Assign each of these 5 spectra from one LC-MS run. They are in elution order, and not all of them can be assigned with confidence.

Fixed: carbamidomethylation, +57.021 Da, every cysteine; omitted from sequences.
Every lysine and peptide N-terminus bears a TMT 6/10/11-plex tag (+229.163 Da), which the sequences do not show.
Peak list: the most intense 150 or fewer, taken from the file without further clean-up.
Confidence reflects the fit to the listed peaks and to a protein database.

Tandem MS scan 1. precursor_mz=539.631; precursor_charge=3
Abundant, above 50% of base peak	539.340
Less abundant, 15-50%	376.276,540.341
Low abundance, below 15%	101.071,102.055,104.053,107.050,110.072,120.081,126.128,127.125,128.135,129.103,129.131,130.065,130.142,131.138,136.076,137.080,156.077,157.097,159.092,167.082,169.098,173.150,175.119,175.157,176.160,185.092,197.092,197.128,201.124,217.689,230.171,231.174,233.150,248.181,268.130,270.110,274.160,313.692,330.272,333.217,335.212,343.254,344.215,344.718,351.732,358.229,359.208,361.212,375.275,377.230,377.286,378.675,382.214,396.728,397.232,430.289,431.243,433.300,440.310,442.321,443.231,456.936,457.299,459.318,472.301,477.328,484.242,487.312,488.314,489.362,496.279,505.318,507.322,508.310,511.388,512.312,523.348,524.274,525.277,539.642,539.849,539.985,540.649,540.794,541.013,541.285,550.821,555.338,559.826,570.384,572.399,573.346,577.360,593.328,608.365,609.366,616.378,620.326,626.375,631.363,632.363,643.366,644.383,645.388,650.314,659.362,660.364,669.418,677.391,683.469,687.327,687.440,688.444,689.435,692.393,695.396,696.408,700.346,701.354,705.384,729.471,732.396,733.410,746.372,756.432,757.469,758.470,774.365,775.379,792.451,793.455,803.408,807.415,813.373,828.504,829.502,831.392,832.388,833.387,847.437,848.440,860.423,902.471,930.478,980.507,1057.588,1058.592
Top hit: MYYSGVDLT[Dehydrated]K
Probability correct: 0.90
Modifications: dehydration on T9; Source protein: Ceruloplasmin (Cp, P13635); Residues: 532-541; Species: Rattus norvegicus
Ion assignments:
ion	m/z
y1	376.276
tag ion	230.171
reporter	130.142
reporter	131.138
reporter	128.135
reporter	126.128
reporter	127.125
reporter	129.131
Imm-Y	136.076
b5	831.392
b2	524.274
y3	572.399
b5 isotope	832.388
b4	774.365
b1	361.212
y4^2	344.215
b2 isotope	525.277
b5-18	813.373
b3	687.327
tag ion isotope	231.174
y2	459.318
Imm-M	104.053
b5 2nd isotope	833.387
y9-17^2	620.326
y4-18^2	335.212
Imm-Y isotope	137.080
a2	496.279
a1	333.217
y4^2 isotope	344.718
y4-18	669.418
a4	746.372

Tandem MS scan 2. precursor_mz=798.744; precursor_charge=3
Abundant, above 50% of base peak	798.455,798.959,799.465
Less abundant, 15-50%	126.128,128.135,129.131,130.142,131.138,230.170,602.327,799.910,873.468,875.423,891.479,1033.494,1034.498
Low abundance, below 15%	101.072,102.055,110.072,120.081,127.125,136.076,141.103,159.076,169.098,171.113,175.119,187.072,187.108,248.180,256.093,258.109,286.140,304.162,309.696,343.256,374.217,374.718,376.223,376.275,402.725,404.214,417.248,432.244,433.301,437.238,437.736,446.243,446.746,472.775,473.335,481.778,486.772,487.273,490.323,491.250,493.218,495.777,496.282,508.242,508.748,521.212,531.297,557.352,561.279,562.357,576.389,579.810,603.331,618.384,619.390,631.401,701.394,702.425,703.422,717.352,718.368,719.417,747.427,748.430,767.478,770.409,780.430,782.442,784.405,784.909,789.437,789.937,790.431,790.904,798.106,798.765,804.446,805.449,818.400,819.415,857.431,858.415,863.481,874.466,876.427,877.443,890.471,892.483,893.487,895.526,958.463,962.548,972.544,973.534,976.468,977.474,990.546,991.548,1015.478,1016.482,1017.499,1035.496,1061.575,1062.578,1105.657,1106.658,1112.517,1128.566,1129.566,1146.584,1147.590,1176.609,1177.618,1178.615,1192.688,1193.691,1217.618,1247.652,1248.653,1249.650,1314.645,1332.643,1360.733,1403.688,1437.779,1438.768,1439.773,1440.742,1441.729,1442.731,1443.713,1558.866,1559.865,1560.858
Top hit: LFQEGSVADALGTGTDGQIER as its M+1 isotope
Probability correct: 0.99
Modifications: only the fixed ones; Source protein: Interleukin-6 receptor subunit beta (Il6st, P40190); Residues: 867-887; Species: Rattus norvegicus
Ion assignments:
ion	m/z
y10	1033.494
b6	891.479
b6-18	873.468
y5	602.327
reporter	130.142
y8	875.423
tag ion	230.170
reporter	129.131
reporter	126.128
y10 isotope	1034.498
reporter	128.135
reporter	131.138
y10-18	1015.478
reporter	127.125
y1	175.119
b3	618.384
b10	1247.652
b9	1176.609
b6 isotope	892.483
b6-18 isotope	874.466
y9	976.468
b5	804.446
b4	747.427
b7	990.546
y8 isotope	876.427
y7	818.400
y11	1146.584
int(VAD)	286.140
y10-18 isotope	1016.482
y5 isotope	603.331
b10 isotope	1248.653
b9 isotope	1177.618
b2	490.323
y6	717.352
y10 2nd isotope	1035.496
y2	304.162
y9 isotope	977.474
int(QE)	258.109
int(EG)	187.072
b8	1061.575
y11 isotope	1147.590
Imm-F	120.081
y11-18	1128.566
y3	417.248
int(GT)	159.076
b7 isotope	991.548
b7-18	972.544
b5 isotope	805.449
b1	343.256
b3 isotope	619.390
y13	1332.643
b6 2nd isotope	893.487
y10-18^2	508.242
int(VA)	171.113
b4 isotope	748.430
Imm-E	102.055
b11	1360.733
y12	1217.618
y11-18 isotope	1129.566
b7-17	973.534
y9-18	958.463
b8 isotope	1062.578
a7	962.548
Imm-Q	101.072
a6	863.481
int(SV-18)	169.098
y10-18^2 isotope	508.748
b10 2nd isotope	1249.650
y14	1403.688
y13-18	1314.645
b9 2nd isotope	1178.615
int(SV)	187.108

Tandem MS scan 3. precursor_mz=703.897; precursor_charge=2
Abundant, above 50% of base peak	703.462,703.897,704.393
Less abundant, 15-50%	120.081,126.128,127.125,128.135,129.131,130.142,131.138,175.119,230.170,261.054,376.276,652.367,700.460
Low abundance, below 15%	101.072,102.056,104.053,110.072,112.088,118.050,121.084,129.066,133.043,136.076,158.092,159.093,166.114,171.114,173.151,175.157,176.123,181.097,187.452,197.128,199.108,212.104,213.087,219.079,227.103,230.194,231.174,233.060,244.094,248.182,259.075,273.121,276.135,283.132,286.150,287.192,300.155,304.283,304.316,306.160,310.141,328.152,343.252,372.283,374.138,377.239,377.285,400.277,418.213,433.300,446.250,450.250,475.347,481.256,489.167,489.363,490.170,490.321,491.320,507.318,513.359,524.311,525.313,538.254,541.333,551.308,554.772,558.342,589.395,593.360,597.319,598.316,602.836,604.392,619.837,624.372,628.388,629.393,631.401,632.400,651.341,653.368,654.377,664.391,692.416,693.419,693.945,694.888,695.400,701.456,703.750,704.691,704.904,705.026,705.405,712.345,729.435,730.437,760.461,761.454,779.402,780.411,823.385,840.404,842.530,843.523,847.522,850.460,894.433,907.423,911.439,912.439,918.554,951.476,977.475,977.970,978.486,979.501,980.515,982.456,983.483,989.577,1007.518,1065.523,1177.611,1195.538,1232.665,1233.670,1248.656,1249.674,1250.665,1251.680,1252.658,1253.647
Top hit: GIIDTLFQDR
Probability correct: 0.99
Modifications: only the fixed ones; Peptide ends: one end was not made by the enzyme
Ion assignments:
ion	m/z
prec^2	703.897
prec^2 isotope	704.393
reporter	126.128
y1	175.119
reporter	127.125
reporter	128.135
tag ion	230.170
reporter	130.142
reporter	131.138
reporter	129.131
Imm-F	120.081
b4	628.388
y6	779.402
Imm-Q	101.072
b9	1232.665
b9 isotope	1233.670
b5	729.435
b2	400.277
b7	989.577
y7	894.433
y6 isotope	780.411
b1	287.192
Imm-R-17	112.088
b4 isotope	629.393
y1-17	158.092
b3	513.359
tag ion isotope	231.174
b5 isotope	730.437
Imm-F isotope	121.084
y1 isotope	176.123
y2-17	273.121
y8	1007.518
a2	372.283
prec-18^2	694.888

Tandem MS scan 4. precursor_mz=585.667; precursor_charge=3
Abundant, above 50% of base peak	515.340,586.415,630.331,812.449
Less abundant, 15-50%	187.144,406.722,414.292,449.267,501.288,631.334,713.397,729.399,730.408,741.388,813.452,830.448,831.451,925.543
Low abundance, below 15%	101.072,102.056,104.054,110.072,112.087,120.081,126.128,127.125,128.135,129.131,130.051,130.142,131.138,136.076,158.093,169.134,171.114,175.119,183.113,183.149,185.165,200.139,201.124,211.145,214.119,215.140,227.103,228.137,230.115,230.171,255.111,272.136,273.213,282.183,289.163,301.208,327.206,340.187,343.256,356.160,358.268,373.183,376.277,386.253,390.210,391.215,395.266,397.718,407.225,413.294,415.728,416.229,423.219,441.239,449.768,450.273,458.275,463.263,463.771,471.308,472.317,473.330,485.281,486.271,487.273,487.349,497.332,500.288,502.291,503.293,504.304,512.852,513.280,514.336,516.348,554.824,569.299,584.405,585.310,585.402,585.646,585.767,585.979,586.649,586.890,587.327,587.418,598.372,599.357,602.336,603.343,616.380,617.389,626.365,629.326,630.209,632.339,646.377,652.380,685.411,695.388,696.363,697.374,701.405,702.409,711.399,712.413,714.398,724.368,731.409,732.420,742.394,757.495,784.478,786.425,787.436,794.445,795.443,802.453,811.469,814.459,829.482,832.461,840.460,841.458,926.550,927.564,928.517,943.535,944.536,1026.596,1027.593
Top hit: unidentified

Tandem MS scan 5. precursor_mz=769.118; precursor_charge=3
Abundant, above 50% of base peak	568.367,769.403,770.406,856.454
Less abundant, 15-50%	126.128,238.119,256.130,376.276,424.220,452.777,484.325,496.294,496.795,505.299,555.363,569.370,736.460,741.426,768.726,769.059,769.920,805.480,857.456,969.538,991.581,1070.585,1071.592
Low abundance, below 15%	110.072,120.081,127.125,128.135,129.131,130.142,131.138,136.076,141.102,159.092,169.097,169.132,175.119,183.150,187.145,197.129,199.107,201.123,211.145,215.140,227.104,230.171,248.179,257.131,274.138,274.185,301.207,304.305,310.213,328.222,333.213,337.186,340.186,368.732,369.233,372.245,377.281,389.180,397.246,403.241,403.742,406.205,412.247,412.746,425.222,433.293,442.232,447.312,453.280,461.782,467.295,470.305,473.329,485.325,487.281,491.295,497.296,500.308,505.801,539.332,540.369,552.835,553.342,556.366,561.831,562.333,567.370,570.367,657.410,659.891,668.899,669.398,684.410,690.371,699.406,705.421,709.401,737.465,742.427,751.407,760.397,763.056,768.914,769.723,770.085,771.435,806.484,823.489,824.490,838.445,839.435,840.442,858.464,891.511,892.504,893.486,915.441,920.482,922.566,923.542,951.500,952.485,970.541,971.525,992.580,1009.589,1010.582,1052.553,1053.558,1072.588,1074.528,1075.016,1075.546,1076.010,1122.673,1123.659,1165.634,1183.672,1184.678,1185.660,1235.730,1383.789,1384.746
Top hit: AAPVPASVSLLTLN[Deamidated]GEAPLVR
Probability correct: 0.99
Modifications: deamidation on N14; Source protein: tRNA endonuclease ANKZF1 (Ankzf1, Q66H85); Residues: 7-27; Species: Rattus norvegicus
Ion assignments:
ion	m/z
b4	568.367
y8	856.454
y10	1070.585
y9	969.538
y8 isotope	857.456
y7	741.426
b4 isotope	569.370
b9-18	991.581
int(PAS)	256.130
y5	555.363
b6	736.460
b7-18	805.480
y10 isotope	1071.592
int(PAS-18)	238.119
y4	484.325
reporter	126.128
y1	175.119
tag ion	230.171
b7	823.489
y11	1183.672
reporter	130.142
reporter	127.125
reporter	129.131
reporter	128.135
y9 isotope	970.541
b9	1009.589
reporter	131.138
y7 isotope	742.427
y6	684.410
b9-18 isotope	992.580
b10	1122.673
y11 isotope	1184.678
int(PLV)	310.213
y8 2nd isotope	858.464
int(PL-28)	183.150
b2	372.245
y8-17	839.435
b7-18 isotope	806.484
int(AP)	169.097
int(LT)	215.140
b6 isotope	737.465
y5 isotope	556.366
int(PV)	197.129
a4	540.369
int(PL)	211.145
y10 2nd isotope	1072.588
b7 isotope	824.490
int(LT-28)	187.145
y8-17 isotope	840.442
y13	1383.789
int(SL)	201.123
int(PASVS)	442.232
y8-18	838.445
int(PV-28)	169.132
y4-17	467.295
y4 isotope	485.325
int(AP-28)	141.102
int(SVS)	274.138
int(PAS) isotope	257.131
int(LLT)	328.222
y2	274.185
b1	301.207

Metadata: In terms of species, the sample is from Rattus norvegicus. The sample: material: adenohypophysis; multiplexed conditions: negative control and GnRH (gonadorelin) treated. Protein digestion was performed with trypsin. The measurements used Q Exactive HF as the mass spectrometer and HCD for fragmentation.